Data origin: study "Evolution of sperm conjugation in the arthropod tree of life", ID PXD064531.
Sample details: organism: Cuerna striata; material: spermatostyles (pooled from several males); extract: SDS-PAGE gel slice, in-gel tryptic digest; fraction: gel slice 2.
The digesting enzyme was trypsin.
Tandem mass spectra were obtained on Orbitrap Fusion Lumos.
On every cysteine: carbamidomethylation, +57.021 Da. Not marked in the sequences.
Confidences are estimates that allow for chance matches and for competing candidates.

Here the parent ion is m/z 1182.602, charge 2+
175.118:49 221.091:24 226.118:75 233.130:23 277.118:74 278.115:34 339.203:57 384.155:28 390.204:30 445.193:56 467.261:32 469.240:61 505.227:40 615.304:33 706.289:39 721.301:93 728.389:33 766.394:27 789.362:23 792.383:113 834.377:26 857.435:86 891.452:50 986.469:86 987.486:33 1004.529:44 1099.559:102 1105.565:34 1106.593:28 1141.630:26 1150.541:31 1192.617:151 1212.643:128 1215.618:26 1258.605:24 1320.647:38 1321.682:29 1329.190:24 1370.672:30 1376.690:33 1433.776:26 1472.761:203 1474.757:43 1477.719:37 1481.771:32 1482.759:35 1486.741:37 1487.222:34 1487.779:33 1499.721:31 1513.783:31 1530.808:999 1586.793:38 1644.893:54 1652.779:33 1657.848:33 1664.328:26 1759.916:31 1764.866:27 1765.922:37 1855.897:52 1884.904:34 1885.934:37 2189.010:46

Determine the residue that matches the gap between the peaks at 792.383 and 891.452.
Measured gap 99.069 versus residue mass 99.068: a match to valine (V).

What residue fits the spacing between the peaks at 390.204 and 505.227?
Measured gap 115.023 versus residue mass 115.027: a match to aspartate (D).

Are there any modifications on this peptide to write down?
No, none to report.

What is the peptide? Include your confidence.
FELDTDIPLQSTLVNTAETTR (99%)

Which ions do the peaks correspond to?
y1+ at 175.118 | b2+ at 277.118 | internal PLQ at 339.203 | b3+ at 390.204 | internal LDTD at 445.193 | b4+ at 505.227 | b6+ at 721.301 | y7+ at 792.383 | b7+ at 834.377 | y8+ at 891.452 | y9+ at 1004.529 | y11+ at 1192.617 | y14-NH3+ at 1513.783 | y14+ at 1530.808

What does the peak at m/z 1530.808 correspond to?
The signal at m/z 1530.808 is annotated y14+: the last 14 residues (PLQSTLVNTAETTR), charge 1+.

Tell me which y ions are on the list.
y1, y7, y8, y9, y11 and y14.